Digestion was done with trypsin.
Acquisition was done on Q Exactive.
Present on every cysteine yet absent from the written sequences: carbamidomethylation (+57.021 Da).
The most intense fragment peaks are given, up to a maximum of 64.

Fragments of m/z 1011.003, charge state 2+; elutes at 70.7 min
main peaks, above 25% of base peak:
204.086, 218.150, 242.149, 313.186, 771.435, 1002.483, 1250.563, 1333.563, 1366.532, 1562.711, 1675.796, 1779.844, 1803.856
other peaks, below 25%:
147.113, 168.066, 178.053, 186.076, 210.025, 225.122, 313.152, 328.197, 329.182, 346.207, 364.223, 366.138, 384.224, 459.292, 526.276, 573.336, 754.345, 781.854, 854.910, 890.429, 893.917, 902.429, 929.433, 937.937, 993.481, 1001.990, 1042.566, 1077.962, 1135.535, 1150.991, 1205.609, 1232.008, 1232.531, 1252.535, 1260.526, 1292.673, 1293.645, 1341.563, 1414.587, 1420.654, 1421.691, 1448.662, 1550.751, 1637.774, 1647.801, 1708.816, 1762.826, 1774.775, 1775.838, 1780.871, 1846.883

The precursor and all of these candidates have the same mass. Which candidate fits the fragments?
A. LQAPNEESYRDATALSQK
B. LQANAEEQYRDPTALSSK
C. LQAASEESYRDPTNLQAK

C fits best. b and y ions matched in the spectrum: 8 for A, 8 for B and 28 for C.

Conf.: high, 99%
Matched peaks:
  147.11 y1
  218.15 y2
  225.12 b2-NH3
  242.15 b2
  313.15 internal PTN
  313.19 b3
  328.20 y3-H2O
  329.18 y3-NH3
  346.21 y3
  384.22 b4
  459.29 y4
  573.34 y5
  771.44 y7
  781.85 b14^2+
  854.91 y15^2+
  890.43 y16^2+
  893.92 b16-NH3^2+
  902.43 b16^2+
  929.43 b17-NH3^2+
  937.94 b17^2+
  1001.99 precursor-H2O^2+
  1002.48 precursor-NH3^2+
  1042.57 y9
  1135.54 b10
  1205.61 y10
  1250.56 b11
  1292.67 y11
  1421.69 y12
  1448.66 b13
  1550.75 y13
  1562.71 b14
  1637.77 y14
  1647.80 a15
  1675.80 b15
  1708.82 y15
  1762.83 y16-NH3
  1779.84 y16
  1803.86 b16